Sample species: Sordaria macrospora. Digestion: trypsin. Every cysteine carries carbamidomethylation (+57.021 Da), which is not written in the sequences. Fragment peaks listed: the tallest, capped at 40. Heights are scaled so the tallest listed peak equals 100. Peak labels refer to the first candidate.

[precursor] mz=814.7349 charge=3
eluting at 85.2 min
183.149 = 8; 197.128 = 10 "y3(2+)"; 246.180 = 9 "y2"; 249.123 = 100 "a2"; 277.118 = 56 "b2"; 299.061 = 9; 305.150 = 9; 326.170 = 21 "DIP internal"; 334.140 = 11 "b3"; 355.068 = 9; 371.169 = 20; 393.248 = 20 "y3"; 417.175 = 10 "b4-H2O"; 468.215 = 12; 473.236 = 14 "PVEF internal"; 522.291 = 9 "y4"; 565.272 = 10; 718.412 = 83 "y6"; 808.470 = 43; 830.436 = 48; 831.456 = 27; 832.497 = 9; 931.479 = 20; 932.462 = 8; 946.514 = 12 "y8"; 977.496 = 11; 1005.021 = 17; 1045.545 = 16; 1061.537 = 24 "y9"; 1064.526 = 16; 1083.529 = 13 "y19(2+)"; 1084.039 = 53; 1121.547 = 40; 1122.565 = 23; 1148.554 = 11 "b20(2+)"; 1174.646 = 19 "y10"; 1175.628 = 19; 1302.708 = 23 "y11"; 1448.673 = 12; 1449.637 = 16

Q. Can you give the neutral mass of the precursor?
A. Taking the proton mass 1.00728 off the m/z and then multiplying by 3 gives 2441.183 Da.

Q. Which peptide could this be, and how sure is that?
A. FEGTFGEEGWKLDDIPVEFVK, very high, 99%

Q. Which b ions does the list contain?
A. b2, b3 and b20.

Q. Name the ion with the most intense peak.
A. m/z 249.123 = a2; the first 2 residues (FE), charge 1+, minus CO.

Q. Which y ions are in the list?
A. y2, y3, y4, y6, y8, y9, y10, y11 and y19.

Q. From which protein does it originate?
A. Folylpolyglutamate synthase (SMACR_01579, A0A8S8ZWX3), residues 19 to 39.